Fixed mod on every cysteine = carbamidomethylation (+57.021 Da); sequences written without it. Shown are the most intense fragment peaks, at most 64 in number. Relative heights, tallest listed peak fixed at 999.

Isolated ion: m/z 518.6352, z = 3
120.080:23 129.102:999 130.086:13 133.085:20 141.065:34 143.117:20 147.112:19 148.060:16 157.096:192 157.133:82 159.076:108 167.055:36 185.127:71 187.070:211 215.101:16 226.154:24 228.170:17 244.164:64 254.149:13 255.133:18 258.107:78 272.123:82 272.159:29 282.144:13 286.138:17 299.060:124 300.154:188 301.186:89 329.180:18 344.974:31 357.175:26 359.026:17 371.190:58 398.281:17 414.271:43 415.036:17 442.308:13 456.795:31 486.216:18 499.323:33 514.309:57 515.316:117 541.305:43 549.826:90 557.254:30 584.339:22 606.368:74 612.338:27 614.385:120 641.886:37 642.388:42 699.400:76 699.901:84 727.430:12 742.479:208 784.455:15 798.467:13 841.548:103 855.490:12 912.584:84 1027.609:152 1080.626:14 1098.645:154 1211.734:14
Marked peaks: 147.112: y1, 244.164: y2, 301.186: y3, 414.271: y4, 515.316: y5, 614.385: y6, 742.479: y7, 841.548: y8, 912.584: y9, 456.795: y9^2+, 1027.609: y10, 514.309: y10^2+, 1098.645: y11, 549.826: y11^2+, 1211.734: y12, 606.368: y12^2+, 641.886: y13^2+, 699.400: y14^2+, 157.096: b2, 272.123: b3, 130.086: y1-NH3, 226.154: y2-H2O, 1080.626: y11-H2O, 129.102: a2, 157.133: int AL-CO, 159.076: int DA-CO, 185.127: int AL, 187.070: int DA, 215.101: int VD, 228.170: int VK, 254.149: int TLG-H2O, 258.107: int ADA, 272.159: int TLG, 286.138: int VDA, 300.154: int DAL, 357.175: int ADAV, 371.190: int DALA, 642.388: y13^2+ isotope, 699.901: y14^2+ isotope
Ranked matches:
1) GVDALADAVKVTLGPK (99%)
Precursor mass error: +0.8 ppm
Matched intensity: 86%
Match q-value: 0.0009
Source protein: Chaperonin GroEL (groEL, P28598)
Order taken from the database: G1-V2

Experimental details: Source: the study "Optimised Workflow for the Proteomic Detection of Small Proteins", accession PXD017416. Source organism: Bacillus subtilis subsp. subtilis str. 168. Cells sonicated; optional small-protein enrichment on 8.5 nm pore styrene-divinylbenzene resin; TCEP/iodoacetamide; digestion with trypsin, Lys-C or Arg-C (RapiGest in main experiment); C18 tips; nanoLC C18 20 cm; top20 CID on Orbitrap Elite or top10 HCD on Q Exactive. Conditions of this sample: strain: 168 trp+; material: cells (intracellular proteins); extract: Lys-C digest; method: Q Exactive, HCD. Cleaved with trypsin. Fragmentation method: HCD.